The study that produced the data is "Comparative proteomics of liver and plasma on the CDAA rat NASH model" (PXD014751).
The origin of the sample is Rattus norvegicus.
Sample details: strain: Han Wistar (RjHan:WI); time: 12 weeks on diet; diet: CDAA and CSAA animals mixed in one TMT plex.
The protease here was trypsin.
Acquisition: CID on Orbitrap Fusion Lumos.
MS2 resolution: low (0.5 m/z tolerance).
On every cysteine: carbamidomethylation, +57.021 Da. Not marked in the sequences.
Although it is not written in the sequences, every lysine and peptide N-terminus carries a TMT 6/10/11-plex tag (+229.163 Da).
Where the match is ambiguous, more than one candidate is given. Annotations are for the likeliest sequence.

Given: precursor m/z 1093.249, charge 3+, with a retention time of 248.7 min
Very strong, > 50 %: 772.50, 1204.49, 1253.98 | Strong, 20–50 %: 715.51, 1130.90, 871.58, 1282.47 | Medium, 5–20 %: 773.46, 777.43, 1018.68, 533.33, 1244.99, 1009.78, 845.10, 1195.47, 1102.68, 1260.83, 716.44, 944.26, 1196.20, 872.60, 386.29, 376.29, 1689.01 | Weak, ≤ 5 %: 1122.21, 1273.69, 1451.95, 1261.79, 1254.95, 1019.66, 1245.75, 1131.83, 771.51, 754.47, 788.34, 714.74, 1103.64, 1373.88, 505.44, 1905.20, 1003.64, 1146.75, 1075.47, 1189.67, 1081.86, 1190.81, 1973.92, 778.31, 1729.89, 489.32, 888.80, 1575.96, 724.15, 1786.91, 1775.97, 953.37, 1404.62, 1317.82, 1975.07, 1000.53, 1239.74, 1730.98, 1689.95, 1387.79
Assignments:
m/z 376.29: y1
m/z 386.29: b2
m/z 533.33: b3
m/z 715.51: y4
m/z 716.44: y4 iso1
m/z 754.47: y5-H2O
m/z 772.50: y5
m/z 773.46: y5 iso1
m/z 777.43: b5
m/z 778.31: b5 iso1
m/z 788.34: b12++
m/z 845.10: b13++
m/z 871.58: y6
m/z 872.60: y6 iso1
m/z 1003.64: b7
m/z 1009.78: b16++
m/z 1018.68: y7
m/z 1019.66: y7 iso1
m/z 1102.68: b8
m/z 1103.64: b8 iso1
m/z 1130.90: b18++
m/z 1146.75: y8
m/z 1189.67: b9
m/z 1190.81: b9 iso1
m/z 1195.47: b19-H2O++
m/z 1204.49: b19++
m/z 1244.99: b20-H2O++
m/z 1253.98: b20++
m/z 1260.83: y9
m/z 1261.79: y9 iso1
m/z 1282.47: b21++
m/z 1317.82: b10
m/z 1373.88: y10
m/z 1451.95: b24++
m/z 1575.96: b12
m/z 1689.01: b13
m/z 1689.95: b13 iso1
m/z 1775.97: b14
Rank 1: GVFPFPEVSQEELSEINQFVGPLEK (99%)
Formula: C146[13C]8H235N31[15N]2O45 | Intensity explained: 87% | Backbone bonds with an ion: 18 of 24 | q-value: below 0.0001 | Source protein: Complex I assembly factor ACAD9, mitochondrial (Acad9, B1WC61) | Protein positions: 56-80 | Protein's organism: Rattus norvegicus | Precursor neutral mass: 3276.725 Da | Order taken from the database: G1-V2, P4-F5, P6-E7, P22-E24